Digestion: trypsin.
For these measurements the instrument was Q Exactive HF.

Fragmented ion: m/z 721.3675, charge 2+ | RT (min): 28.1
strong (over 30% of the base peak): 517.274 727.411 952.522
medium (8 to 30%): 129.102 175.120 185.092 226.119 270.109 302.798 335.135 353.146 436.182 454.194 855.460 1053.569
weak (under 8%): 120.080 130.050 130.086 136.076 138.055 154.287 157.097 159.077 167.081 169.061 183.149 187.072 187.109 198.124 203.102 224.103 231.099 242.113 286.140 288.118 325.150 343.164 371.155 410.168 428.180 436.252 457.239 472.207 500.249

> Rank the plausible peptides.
{"EGTTTPQPIPSGTR": "almost certain"}

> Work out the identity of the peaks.
175.120: y1
517.274: y5
727.411: y7
952.522: y9
1053.569: y10
187.072: b2
288.118: b3
500.249: y5-NH3
169.061: b2-H2O
270.109: b3-H2O
371.155: b4-H2O
472.207: b5-H2O
159.077: a2
157.097: int(PS-CO)
167.081: int(PS-H2O)
185.092: int(PS)
198.124: int(PQ-CO)
203.102: int(TT)
224.103: int(PSG-H2O)
226.119: int(PQ)
242.113: int(PSG)
343.164: int(PSGT)
436.252: int(PQPI)

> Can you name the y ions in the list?
y1, y5, y7, y9 and y10.

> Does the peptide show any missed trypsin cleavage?
No.